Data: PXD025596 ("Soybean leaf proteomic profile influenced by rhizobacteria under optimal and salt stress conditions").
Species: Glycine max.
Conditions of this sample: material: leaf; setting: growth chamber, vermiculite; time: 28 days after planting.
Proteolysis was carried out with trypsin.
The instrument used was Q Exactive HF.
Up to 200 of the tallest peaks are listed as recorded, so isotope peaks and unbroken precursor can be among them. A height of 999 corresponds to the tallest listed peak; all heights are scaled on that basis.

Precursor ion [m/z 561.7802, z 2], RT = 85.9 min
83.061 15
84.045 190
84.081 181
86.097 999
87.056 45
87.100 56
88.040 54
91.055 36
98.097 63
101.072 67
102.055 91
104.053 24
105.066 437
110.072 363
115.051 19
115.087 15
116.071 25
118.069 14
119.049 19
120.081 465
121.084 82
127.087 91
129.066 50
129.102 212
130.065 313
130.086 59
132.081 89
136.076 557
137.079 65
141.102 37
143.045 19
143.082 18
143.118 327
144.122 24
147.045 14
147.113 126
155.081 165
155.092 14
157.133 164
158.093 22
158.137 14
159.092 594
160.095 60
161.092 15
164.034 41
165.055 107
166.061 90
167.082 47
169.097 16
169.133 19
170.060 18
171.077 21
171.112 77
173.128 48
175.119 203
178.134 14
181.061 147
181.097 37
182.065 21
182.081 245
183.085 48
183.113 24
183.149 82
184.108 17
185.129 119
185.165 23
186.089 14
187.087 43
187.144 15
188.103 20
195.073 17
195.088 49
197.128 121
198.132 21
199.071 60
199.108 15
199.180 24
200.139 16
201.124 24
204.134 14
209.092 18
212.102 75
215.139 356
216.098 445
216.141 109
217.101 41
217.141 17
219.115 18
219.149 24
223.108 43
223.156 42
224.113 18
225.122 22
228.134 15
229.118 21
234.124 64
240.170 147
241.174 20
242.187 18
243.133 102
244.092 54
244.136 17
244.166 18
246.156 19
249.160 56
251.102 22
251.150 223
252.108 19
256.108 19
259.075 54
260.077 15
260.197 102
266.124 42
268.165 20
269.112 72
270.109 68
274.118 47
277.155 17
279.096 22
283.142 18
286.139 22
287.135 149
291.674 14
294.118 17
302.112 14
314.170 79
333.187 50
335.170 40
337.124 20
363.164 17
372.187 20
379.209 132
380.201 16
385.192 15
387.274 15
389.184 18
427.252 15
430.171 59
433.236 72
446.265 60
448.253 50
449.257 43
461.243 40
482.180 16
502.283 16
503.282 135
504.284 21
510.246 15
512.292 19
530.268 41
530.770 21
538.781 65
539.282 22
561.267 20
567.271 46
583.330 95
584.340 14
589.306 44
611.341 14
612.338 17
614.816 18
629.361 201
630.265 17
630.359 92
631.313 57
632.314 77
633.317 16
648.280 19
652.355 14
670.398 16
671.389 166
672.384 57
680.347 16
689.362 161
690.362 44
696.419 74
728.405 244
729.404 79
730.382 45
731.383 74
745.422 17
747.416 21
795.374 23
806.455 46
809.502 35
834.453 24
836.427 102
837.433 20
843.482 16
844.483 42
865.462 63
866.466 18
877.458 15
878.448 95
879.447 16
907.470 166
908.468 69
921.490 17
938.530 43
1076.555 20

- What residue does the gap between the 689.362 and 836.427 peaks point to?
  The interval measures 147.065 and matches phenylalanine (F), residue mass 147.068.

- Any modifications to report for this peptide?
  No modification to report.

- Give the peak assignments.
  y1 +K = 147.113; y2 +I = 260.197; y4 +GE = 446.265; y5 +G = 503.282; y6 +W = 689.362; y7 +F = 836.427; y8 +A = 907.470; b2 +SQ = 216.098; b3 +A = 287.135; y1-H2O = 129.102; y1-NH3 = 130.086; y2-H2O = 242.187; b2-NH3 = 199.071; b3-NH3 = 270.109; a2 = 188.103; GGE internal = 244.092; WGGE internal = 430.171; imm E-H2O = 84.045; imm K-NH3 = 84.081; imm L/I = 86.097; imm Q = 101.072; imm E = 102.055; imm F = 120.081; imm W = 159.092; imm L/I 13C = 87.100; imm F 13C = 121.084; imm W 13C = 160.095; b2 13C = 217.101; y5 13C = 504.284; y6 13C = 690.362; y7 13C = 837.433; y8 13C = 908.468

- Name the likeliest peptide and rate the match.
  * SQAFWGGEIK	0.99

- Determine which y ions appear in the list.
  y1, y2, y4, y5, y6, y7 and y8.

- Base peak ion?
  The signal at m/z 86.097 is annotated imm L/I: the immonium ion of leucine or isoleucine.